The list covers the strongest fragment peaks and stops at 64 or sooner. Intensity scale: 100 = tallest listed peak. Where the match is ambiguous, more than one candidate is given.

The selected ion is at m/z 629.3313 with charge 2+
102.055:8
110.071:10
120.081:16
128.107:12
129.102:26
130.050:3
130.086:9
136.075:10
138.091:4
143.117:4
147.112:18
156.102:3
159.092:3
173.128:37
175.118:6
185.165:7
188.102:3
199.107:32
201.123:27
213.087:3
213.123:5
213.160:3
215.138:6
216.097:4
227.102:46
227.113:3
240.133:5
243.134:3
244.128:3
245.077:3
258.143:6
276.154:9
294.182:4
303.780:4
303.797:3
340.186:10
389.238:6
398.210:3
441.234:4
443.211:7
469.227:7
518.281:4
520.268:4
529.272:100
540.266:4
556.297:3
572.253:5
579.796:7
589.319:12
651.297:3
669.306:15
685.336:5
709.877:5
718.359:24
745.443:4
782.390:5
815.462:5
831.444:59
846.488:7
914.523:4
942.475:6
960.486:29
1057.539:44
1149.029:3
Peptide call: VTPEIEAEIEK [99%]
Modified residues: none
Chemical formula: C55H92N12O21
Calculated monoisotopic mass: 1256.6500 Da
Intensity explained: 77%
Backbone bonds with an ion: 10 of 10
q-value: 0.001
Source protein: ATP synthase-coupling factor 6, mitochondrial-like (LOC116295973, A0A6P8HWS3)
Protein positions: 67-77
Measured neutral mass: 1256.648 Da
Order not shown by the fragments: none
Ions assigned: 102.055 (immonium E), 129.102 (y1-H2O), 130.086 (y1-NH3), 147.112 (y1), 173.128 (a2), 199.107 (internal TP), 201.123 (b2), 215.138 (internal EI-CO), 227.102 (internal PE), 243.134 (internal EI), 258.143 (y2-H2O), 276.154 (y2), 340.186 (internal PEI), 389.238 (y3), 441.234 (internal TPEI), 443.211 (internal EIEA), 469.227 (internal PEIE), 518.281 (y4), 520.268 (y9-H2O²⁺), 529.272 (y9²⁺), 540.266 (internal PEIEA), 579.796 (y10²⁺), 589.319 (y5), 669.306 (internal PEIEAE), 718.359 (y6), 831.444 (y7), 942.475 (y8-H2O), 960.486 (y8), 1057.539 (y9)

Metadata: Taxonomy: Actinia fragacea. Sample details: extract: SDT buffer protein extract, trypsin digest. Digestion: trypsin. Note that the data were acquired on Q Exactive HF with HCD fragmentation.